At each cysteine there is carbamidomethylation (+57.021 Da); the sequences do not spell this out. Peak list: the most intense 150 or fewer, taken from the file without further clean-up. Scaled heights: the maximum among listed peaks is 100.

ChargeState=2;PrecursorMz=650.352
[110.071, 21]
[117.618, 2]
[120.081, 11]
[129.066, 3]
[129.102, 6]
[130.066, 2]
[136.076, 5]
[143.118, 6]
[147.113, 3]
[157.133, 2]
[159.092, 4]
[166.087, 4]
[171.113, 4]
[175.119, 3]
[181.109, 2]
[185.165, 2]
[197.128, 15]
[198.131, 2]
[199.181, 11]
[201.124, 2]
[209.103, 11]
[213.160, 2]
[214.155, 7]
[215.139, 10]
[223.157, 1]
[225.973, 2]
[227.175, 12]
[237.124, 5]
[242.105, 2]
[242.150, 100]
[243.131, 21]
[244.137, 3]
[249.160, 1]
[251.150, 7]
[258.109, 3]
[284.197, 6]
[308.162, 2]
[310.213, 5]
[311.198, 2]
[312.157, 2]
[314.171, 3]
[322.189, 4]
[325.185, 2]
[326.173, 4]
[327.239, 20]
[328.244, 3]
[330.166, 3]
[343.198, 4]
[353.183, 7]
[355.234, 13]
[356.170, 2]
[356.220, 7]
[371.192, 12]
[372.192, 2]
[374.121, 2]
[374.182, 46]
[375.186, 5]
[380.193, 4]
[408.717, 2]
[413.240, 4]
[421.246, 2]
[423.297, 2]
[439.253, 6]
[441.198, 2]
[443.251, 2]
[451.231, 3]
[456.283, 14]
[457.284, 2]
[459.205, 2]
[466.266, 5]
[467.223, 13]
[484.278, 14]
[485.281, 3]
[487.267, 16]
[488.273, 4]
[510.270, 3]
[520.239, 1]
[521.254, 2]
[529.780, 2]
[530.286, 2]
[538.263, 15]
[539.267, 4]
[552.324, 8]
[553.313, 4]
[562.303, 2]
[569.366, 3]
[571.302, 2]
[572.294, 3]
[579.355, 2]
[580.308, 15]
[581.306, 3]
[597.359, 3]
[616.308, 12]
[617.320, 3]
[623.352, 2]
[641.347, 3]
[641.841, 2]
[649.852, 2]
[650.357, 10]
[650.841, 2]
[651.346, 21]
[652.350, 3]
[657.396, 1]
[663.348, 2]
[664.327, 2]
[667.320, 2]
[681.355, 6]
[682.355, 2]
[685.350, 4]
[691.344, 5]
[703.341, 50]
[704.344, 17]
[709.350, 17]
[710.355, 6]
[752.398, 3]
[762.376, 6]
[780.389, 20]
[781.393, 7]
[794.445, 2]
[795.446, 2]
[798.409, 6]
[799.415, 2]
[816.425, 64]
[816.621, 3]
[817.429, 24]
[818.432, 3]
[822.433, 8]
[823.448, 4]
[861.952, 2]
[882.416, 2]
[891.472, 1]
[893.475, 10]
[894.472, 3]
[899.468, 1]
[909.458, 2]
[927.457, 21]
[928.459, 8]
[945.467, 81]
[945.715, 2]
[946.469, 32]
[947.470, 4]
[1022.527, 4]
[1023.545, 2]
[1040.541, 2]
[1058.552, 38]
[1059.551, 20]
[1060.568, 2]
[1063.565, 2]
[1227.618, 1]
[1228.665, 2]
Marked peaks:
242.150	b3
945.467	y8
816.425	y7
703.341	y6
374.182	y3
1058.552	y9
946.469	y8 iso1
817.429	y7 iso1
110.071	Imm-H
927.457	y8-H2O
327.239	a4
1059.551	y9 iso1
704.344	y6 iso1
487.267	y4
456.283	a5
484.278	b5
467.223	int. SELH
355.234	b4
227.175	int. LL
616.308	y5
209.103	int. HA
120.081	Imm-F
199.181	int. LL-CO
928.459	y8-H2O iso1
251.150	int. LH
214.155	a3
356.220	int. LLE
284.197	int. GLL
798.409	y7-H2O
143.118	int. GL-CO
466.266	b5-H2O
375.186	y3 iso1
237.124	y2
380.193	int. ELH
166.087	y1
413.240	int. GLLE
322.189	int. LHA
171.113	int. GL
488.273	y4 iso1
947.470	y8 iso2
129.066	b2
597.359	b6
451.231	int. ELHA
569.366	a6
328.244	a4 iso1
485.281	b5 iso1
330.166	int. ELS
818.432	y7 iso2
641.347	precursor-H2O++
579.355	b6-H2O
641.841	precursor-NH3++
201.124	int. LS
1040.541	y9-H2O
408.717	y7++
459.205	int. ELSE
530.286	y9++ iso1
457.284	a5 iso1
312.157	int. ELS-H2O
1228.665	y11
356.170	y3-H2O
529.780	y9++
799.415	y7-H2O iso1
181.109	int. HA-CO
443.251	int. LELS
223.157	int. LH-CO
Call: AGLLELSELHAF (99%)
Modifications: none
Chemical formula: C60H94N14O18
Monoisotopic mass: 1298.6871 Da
Matched intensity: 68%
Backbone bonds with an ion: 11 of 11
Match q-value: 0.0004
From protein: Alpha-type globin isoform 2 (SMAX5B_020868, A0A2U9CRB9)
Protein positions: 81-92
Cleavage: one end was not made by the enzyme
Order taken from the database: none

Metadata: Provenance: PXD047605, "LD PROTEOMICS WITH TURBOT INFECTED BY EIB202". Species of origin: Scophthalmus maximus. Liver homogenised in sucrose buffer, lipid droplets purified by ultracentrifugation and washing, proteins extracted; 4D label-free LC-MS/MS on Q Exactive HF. Experimental condition: material: liver lipid droplets; time: 48 hours post-injection; treatment: PBS injection (control). Peptides were produced with trypsin as the protease. Fragmentation was carried out by HCD, with Q Exactive HF as the instrument.